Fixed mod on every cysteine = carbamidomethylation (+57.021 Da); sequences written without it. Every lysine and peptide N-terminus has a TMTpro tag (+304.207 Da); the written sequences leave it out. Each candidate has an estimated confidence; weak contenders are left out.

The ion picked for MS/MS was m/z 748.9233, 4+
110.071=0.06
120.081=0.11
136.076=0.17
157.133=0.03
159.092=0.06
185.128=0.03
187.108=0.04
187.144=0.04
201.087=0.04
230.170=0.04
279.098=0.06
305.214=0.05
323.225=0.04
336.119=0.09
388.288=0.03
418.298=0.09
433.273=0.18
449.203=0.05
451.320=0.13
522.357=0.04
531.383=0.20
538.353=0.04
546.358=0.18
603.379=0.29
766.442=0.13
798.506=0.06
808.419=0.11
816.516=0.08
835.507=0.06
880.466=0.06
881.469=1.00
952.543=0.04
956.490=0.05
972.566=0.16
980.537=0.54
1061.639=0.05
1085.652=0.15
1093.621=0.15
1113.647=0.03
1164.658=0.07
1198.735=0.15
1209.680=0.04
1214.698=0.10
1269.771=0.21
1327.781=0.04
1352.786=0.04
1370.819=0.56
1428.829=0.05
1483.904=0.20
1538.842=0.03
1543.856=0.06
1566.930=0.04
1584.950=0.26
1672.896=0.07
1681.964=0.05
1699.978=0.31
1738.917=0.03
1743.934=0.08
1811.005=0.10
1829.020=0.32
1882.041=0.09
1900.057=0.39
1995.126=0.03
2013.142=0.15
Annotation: 451.320: y1 +K | 835.507: y4 +NNR | 972.566: y5 +H | 1085.652: y6 +L | 1198.735: y7 +L | 1269.771: y8 +A | 1370.819: y9 +T | 1483.904: y10 +I | 1584.950: y11 +T | 1699.978: y12 +D | 1829.020: y13 +E | 1900.057: y14 +A | 2013.142: y15 +L | 433.273: b1 +Q | 546.358: b2 +I | 603.379: b3 +G | 766.442: b4 +Y | 881.469: b5 +D | 980.537: b6 +V | 1093.621: b7 +L | 1164.658: b8 +A | 1566.930: y11-H2O | 1681.964: y12-H2O | 1811.005: y13-H2O | 1882.041: y14-H2O | 1995.126: y15-H2O | 952.543: a6 | 157.133: internal-LA-CO | 185.128: internal-LA | 201.087: internal-AE | 279.098: internal-YD | 336.119: internal-GYD | 449.203: internal-IGYD | 110.071: H immonium | 136.076: Y immonium | 305.214: cleaved tag
Possible identities:
- QIGYDVLAEDTITALLHNNRK, probability 0.99
Chemical formula: C120[13C]14H220N32[15N]4O40 | Theoretical neutral mass: 2991.6639 Da | Error: +0.1 ppm | Explained intensity: 79% | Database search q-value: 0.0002 | Residues whose order the peaks leave open: N18-R20

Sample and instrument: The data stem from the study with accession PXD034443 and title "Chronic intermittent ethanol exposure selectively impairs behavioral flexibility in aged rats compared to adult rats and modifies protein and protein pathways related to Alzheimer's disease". Species sampled: Rattus norvegicus. The sample: material: hippocampus; time: young adult (8 weeks old at start); tmt mix: ethanol gavage and water gavage rats; fraction: 9. The proteins had been digested by trypsin. The experiment used Q Exactive HF as its mass spectrometer.